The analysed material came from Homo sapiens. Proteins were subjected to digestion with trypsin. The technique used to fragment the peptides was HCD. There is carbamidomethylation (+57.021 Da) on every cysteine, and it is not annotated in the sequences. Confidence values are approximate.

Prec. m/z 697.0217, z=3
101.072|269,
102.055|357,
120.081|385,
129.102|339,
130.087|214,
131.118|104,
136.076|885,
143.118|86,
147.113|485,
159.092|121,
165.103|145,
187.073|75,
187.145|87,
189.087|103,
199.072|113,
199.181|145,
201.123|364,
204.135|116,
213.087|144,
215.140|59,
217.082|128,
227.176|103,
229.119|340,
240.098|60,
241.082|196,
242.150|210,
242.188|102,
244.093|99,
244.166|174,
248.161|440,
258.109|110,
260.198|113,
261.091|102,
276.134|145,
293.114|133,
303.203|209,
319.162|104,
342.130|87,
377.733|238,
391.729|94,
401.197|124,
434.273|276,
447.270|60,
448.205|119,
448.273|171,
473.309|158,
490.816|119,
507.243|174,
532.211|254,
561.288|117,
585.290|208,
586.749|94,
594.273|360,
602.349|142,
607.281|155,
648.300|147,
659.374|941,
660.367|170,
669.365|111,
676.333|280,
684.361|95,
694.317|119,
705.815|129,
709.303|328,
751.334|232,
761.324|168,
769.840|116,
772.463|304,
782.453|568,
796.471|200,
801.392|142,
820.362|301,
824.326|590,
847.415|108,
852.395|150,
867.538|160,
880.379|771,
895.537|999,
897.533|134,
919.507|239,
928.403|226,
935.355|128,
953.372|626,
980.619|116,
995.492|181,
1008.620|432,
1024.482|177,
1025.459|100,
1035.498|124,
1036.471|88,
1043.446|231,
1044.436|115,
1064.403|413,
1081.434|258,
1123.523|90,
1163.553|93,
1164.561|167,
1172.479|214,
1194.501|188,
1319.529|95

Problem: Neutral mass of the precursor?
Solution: From (m/z − 1.00728) × 3 we get 2088.043 Da.

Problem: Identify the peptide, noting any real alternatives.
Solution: VGLNRELLLQEDDSGSDTK
Confidence in the match: 0.99
Other possibilities: n/a

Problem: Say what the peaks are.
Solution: Imm-Q 101.072, Imm-E 102.055, a(2) 129.102, y(1)-NH3 130.087, y(1) 147.113, a(3) 242.188, y(2) 248.161, b(7)(2+) 391.729, b(8)(2+) 448.273, y(5) 507.243, y(10)-H2O(2+) 532.211, y(6) 594.273, b(6) 669.365, y(7) 709.303, b(7) 782.453, y(8) 824.326, a(8) 867.538, b(8) 895.537, y(9)-H2O 935.355, y(9) 953.372, y(18)(2+) 995.492, b(9) 1008.620, y(10)-NH3 1064.403, y(10) 1081.434, y(11) 1194.501
Apparently also in the isolation window: RTGYESGEYEM(+15.99)LGEGLGVK (3+), giving y(3) 303.203, y(5) 473.309, y(6) 602.349, b(5) 607.281, y(7) 659.374, b(6) 694.317, b(7) 751.334, y(8) 772.463, b(8) 880.379, b(9) 1043.446, b(10) 1172.479, b(11) 1319.529